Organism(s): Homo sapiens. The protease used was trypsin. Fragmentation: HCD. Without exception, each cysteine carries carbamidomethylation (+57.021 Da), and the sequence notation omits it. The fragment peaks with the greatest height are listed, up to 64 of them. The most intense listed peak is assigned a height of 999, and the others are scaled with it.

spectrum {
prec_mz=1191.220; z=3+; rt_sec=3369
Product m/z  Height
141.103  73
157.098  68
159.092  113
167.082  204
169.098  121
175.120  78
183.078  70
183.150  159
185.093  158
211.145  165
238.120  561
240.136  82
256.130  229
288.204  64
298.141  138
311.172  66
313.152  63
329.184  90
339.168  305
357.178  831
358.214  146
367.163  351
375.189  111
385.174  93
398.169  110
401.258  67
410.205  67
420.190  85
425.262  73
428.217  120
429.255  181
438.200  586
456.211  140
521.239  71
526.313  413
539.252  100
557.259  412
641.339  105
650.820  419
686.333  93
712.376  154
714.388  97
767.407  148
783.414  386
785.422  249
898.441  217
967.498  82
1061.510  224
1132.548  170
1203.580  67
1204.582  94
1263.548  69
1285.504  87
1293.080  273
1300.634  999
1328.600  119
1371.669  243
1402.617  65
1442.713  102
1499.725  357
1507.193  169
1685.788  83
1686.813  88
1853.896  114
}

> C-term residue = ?
Arginine, R.

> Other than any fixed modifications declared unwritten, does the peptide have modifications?
No, none.

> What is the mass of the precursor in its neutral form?
M = (m/z − 1.00728) × 3 = 3570.638 Da.

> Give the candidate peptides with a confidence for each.
MSAPSATPIFAPGENCSPAWGAAPAAYDAADTHLR
Certainty: 99%
Could also be: none close

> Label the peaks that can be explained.
- 159.092: imm W
- 175.120: y_1
- 238.120: SAP-H2O internal
- 240.136: AAP internal
- 256.130: SAP internal
- 288.204: y_2
- 311.172: AAPA internal
- 357.178: PSAT internal
- 358.214: PIF internal
- 398.169: PGEN internal
- 425.262: y_3
- 526.313: y_4
- 641.339: y_5
- 650.820: y_12^2
- 686.333: y_13^2
- 712.376: y_6
- 783.414: y_7
- 898.441: y_8
- 1061.510: y_9
- 1132.548: y_10
- 1203.580: y_11
- 1204.582: y_11 iso1
- 1300.634: y_12
- 1371.669: y_13
- 1442.713: y_14
- 1499.725: y_15
- 1853.896: y_18

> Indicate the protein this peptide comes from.
Guanidinoacetate N-methyltransferase (GAMT, Q14353), residues 1 to 35.

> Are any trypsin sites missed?
The peptide contains none.